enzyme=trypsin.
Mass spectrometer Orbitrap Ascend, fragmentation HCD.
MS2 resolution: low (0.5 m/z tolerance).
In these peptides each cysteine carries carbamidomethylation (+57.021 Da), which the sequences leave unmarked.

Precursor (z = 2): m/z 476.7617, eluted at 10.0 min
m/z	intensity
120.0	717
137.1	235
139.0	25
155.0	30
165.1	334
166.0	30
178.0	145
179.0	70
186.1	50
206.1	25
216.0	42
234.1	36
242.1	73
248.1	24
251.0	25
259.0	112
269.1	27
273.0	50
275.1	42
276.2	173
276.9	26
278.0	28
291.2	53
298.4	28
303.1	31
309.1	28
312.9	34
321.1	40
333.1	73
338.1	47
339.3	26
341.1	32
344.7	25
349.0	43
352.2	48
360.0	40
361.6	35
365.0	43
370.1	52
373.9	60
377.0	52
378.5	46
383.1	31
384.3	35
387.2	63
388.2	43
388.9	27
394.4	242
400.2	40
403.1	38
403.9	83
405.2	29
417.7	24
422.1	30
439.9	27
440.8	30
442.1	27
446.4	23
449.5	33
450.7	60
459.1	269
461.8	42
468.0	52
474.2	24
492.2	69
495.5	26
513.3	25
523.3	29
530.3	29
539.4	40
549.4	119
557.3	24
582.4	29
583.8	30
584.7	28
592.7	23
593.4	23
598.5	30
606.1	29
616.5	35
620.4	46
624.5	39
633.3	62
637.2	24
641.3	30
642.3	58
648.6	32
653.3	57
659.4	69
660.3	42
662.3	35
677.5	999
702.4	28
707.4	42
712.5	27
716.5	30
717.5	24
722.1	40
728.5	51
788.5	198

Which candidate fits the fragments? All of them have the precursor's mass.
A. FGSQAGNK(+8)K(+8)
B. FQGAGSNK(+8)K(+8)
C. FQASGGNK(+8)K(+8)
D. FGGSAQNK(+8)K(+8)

B.

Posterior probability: 99%
Annotation: 137.1 -> y(1)-H2O, 259.0 -> b(2)-NH3, 276.2 -> b(2), 291.2 -> y(2), 333.1 -> b(3), 394.4 -> y(8)-H2O^2, 405.2 -> y(3), 474.2 -> y(4)-H2O, 549.4 -> y(5), 620.4 -> y(6), 659.4 -> y(7)-H2O, 662.3 -> b(7), 677.5 -> y(7)